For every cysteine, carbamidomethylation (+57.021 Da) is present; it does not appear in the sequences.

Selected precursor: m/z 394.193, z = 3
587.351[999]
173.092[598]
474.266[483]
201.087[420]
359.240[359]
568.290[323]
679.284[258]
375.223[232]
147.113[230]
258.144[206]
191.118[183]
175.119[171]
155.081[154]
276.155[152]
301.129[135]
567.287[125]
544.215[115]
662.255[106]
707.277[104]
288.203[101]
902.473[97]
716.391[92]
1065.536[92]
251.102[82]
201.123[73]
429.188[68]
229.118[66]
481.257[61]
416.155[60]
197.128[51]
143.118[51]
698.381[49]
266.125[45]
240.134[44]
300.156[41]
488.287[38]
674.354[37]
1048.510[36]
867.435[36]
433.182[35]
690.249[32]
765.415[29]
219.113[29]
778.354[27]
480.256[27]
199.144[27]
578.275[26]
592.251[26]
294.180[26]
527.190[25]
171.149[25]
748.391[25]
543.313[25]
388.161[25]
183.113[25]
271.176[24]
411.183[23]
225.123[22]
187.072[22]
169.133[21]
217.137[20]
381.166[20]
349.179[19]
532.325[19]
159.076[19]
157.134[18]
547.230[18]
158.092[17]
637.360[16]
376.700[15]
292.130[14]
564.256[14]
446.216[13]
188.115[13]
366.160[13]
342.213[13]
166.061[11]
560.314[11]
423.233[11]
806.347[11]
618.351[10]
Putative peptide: N(+0.98)YHQYVVEK
Confidence in the match: 90%
Not ruled out: nothing close
Mods: deamidation on N1 | Backbone bonds with an ion: 8 of 8 | Source protein: 1-phosphatidylinositol-5-phosphate 4-kinase (ppk-2, Q9BL73) | Protein positions: 158-166 | Species: Caenorhabditis elegans | Order not fixed by the main ion series: none
Ions assigned: {"147.113": "y1", "188.115": "y3++", "251.102": "a2", "258.144": "y2-H2O", "276.155": "y2", "375.223": "y3", "388.161": "a3", "416.155": "b3", "429.188": "int. YHQ", "527.190": "b4-NH3", "544.215": "b4", "592.251": "int. YHQY", "637.360": "y5", "679.284": "a5", "690.249": "b5-NH3", "707.277": "b5", "748.391": "y6-NH3", "765.415": "y6", "778.354": "a6", "806.347": "b6", "902.473": "y7", "1048.510": "y8-NH3", "1065.536": "y8"}

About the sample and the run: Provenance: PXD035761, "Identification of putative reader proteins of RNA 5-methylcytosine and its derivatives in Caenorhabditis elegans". Organism(s): Caenorhabditis elegans. Sample conditions: material: whole worm lysate, RNA bait pulldown; time: gravid adult; medium: NGM plates with E. coli HB101. Digestion: trypsin. For these measurements the instrument was Q Exactive. Fragments with a clear isotope pattern were recalculated as singly charged ions.